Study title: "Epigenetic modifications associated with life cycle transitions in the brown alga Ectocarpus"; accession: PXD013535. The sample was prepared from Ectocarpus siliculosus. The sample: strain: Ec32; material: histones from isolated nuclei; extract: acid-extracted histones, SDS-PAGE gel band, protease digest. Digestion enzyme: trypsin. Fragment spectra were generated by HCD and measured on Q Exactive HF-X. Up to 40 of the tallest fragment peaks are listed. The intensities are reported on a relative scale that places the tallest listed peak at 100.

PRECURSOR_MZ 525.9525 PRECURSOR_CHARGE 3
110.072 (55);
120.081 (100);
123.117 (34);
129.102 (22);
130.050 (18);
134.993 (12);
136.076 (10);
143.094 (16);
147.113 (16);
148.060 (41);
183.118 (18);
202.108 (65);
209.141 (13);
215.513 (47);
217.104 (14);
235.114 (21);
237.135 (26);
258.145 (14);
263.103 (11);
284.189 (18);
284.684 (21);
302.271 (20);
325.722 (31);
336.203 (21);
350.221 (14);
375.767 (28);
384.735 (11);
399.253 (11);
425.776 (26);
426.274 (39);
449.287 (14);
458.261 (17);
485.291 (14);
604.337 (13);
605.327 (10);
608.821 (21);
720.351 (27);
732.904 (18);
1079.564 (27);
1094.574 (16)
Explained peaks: immonium H 110.072, immonium F 120.081, y1-H2O 130.050, y1 148.060, VHV internal 336.203, LVH internal 350.221, LVHV internal 449.287, b4 458.261, b5 605.327, b10++ 608.821, b6 720.351, b9 1079.564
Matches:
* KTDIFDFLVHVIE 0.99
PTMs: none
Chemical formula: C75H114N16O21
Precursor error: +0.8 ppm
Explained intensity: 38%
Backbone bonds with an ion: 6 of 12
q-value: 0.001
From protein: Transcription factor CBF/NF-Y/archaeal histone domain-containing protein (Esi_0349_0022, D7FYP6)
Location: 100-112
Protein's organism: Ectocarpus siliculosus
Neutral mass: 1574.836 Da